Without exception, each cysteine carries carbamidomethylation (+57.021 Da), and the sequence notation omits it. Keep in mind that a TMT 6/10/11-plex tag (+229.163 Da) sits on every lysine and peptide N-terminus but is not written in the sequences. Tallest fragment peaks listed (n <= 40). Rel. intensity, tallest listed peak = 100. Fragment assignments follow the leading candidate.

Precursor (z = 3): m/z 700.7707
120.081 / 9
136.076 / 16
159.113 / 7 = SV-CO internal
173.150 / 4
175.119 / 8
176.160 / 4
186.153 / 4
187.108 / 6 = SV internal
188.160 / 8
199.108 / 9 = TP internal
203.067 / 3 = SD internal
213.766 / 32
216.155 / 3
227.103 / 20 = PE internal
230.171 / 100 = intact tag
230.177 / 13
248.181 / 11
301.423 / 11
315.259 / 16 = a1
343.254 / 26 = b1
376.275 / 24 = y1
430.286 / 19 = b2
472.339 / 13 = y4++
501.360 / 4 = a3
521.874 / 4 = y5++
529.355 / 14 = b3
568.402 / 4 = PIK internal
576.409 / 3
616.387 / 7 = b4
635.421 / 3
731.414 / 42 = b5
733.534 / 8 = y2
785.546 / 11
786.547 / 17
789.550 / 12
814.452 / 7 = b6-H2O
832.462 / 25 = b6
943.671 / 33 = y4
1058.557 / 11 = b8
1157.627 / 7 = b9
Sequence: ISVSDTPEVPIKK
ID confidence: secure, 99%
Not ruled out: -
PTMs: only the fixed ones
Chemical formula: C87[13C]12H169N18[15N]3O27
Theoretical neutral mass: 2099.2810 Da
Precursor error: +4.4 ppm
Matched intensity: 71%
Cleavages seen: 10 of 12
Protein: Dual specificity protein phosphatase 15 (Dusp15, Q8R4V2)
Species: Mus musculus
Measured neutral mass: 2099.290 Da
Order not shown by the fragments: P7-E8, P10-I11

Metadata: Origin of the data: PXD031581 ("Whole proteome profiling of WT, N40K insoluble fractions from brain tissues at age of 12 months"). Source species: Mus musculus. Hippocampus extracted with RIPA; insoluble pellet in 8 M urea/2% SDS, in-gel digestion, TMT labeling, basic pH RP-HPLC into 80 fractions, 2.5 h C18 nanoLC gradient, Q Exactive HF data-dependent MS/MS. Recorded for this sample: run type: fraction series; material: hippocampus; time: 12 months of age; extract: RIPA-insoluble fraction (8 M urea, 2% SDS); tmt mix: wild type and N40K transgenic; fraction: 15. The peptides result from digestion with trypsin. Acquisition: HCD on Q Exactive HF.